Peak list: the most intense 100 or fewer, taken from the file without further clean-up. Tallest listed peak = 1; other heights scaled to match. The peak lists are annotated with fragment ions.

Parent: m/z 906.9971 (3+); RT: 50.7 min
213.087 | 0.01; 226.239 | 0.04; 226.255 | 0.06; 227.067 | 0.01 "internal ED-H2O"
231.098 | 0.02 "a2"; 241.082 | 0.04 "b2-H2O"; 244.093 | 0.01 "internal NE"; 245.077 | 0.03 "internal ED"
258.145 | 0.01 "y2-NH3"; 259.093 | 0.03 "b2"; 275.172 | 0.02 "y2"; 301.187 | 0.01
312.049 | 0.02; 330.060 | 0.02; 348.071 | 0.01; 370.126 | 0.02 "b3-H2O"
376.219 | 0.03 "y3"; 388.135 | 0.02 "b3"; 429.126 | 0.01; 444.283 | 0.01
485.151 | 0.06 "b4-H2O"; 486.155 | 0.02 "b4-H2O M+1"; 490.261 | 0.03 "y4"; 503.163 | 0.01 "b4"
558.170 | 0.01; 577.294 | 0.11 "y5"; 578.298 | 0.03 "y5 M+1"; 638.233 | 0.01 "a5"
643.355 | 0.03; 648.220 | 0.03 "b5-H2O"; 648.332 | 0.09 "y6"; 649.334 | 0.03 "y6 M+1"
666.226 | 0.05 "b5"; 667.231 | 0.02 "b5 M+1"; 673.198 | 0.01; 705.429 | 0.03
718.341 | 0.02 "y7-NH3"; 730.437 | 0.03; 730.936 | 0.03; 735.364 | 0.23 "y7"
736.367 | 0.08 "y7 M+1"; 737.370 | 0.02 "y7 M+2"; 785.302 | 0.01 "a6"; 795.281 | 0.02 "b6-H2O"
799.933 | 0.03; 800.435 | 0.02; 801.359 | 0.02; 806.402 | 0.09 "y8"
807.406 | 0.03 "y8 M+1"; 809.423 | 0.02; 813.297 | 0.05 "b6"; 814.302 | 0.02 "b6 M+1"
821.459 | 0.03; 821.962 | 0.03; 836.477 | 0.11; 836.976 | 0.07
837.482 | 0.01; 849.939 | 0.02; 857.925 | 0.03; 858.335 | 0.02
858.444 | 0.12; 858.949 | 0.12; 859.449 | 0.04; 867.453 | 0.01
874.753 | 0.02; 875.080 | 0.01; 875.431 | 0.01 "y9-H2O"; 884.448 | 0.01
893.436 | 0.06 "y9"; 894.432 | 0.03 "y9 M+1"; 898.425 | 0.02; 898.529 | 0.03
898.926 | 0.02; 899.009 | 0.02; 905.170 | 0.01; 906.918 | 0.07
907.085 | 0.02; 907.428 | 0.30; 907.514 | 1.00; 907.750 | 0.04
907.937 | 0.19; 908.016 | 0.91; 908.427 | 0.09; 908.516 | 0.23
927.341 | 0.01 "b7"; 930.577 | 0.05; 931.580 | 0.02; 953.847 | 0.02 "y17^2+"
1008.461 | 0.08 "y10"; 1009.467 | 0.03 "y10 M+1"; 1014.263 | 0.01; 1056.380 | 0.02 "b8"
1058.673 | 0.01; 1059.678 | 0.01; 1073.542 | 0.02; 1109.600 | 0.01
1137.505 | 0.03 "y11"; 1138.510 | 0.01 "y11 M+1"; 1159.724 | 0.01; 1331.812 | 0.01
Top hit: EEEDYFNEDS[Phospho]DEEDSASASNTQK
ID confidence: high
Runners-up: none found
Mods: phosphorylation on S10; Elemental formula: C105H152N27O56P; Calculated mass: 2717.9614 Da; Share of listed intensity explained: 27%; Neutral mass: 2717.969 Da; Residues the ladder does not order: D9-E12, Q22-K23

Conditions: Material from Arabidopsis thaliana was analysed. Conditions of this sample: strain: Col-0; genotype: wild type; material: shoot; treatment: abscisic acid (ABA); dose: 50 µM; time: 90 min; extract: phosphopeptide enrichment (HAMMOC). Cleavage enzyme: trypsin. Measured on Q Exactive (HCD).